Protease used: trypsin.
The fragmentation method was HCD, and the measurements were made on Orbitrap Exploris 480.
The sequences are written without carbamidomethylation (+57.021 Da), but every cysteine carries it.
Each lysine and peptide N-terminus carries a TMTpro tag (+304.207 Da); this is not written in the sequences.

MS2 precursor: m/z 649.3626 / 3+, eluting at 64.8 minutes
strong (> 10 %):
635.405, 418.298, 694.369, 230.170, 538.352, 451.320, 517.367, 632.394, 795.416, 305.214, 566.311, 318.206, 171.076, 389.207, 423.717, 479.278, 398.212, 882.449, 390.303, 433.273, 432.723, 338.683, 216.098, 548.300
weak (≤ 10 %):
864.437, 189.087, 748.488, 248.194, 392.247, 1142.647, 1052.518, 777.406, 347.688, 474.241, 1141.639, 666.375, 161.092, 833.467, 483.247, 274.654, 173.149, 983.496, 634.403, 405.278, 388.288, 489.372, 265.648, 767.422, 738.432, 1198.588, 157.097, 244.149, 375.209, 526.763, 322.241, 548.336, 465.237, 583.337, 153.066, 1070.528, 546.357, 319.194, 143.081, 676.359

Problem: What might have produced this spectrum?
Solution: SSSQTSTSQLPSK - 99%

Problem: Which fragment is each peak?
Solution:
451.320 → y(1)
538.352 → y(2)
635.405 → y(3)
318.206 → y(3)++
748.488 → y(4)
392.247 → b(1)
479.278 → b(2)
566.311 → b(3)
694.369 → b(4)
795.416 → b(5)
882.449 → b(6)
983.496 → b(7)
1070.528 → b(8)
1198.588 → b(9)
548.300 → b(3)-H2O
676.359 → b(4)-H2O
777.406 → b(5)-H2O
864.437 → b(6)-H2O
1052.518 → b(8)-H2O
666.375 → a(4)
767.422 → a(5)
161.092 → int TS-CO
171.076 → int TS-H2O
189.087 → int TS
216.098 → int SQ
305.214 → intact tag